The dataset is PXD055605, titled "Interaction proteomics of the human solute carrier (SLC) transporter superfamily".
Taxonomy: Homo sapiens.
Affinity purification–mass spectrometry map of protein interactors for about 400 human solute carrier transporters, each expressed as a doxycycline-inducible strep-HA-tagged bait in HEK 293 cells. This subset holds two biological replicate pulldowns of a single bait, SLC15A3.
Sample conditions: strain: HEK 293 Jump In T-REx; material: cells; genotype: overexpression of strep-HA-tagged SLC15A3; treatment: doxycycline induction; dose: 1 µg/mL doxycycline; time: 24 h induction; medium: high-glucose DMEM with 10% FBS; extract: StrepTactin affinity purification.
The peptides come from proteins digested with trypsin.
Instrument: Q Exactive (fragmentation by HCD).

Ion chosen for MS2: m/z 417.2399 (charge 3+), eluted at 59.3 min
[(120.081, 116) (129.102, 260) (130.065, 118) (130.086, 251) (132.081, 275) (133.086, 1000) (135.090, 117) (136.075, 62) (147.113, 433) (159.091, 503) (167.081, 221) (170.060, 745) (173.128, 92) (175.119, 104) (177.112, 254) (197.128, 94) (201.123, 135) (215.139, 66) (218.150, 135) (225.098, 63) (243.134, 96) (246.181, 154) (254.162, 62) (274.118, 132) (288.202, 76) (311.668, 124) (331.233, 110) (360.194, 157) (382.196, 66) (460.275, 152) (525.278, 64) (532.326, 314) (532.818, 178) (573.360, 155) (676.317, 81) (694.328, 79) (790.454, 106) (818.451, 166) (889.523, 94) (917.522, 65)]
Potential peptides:
#1 WPRPSSPPVVK, probable
Mass error: -0.0 ppm | Backbone bonds with an ion: 4 of 10 | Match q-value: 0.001 | Measured neutral mass: 1248.698 Da | Order not shown by the fragments: P2-P8
Ions assigned: y1-H2O (129.10) | y1-NH3 (130.09) | y1 (147.11) | imm(W) (159.09) | y3 2+ (173.13) | y2 (246.18) | internal-PRPSS (525.28) | y10 2+ (532.33) | b6-NH3 (694.33)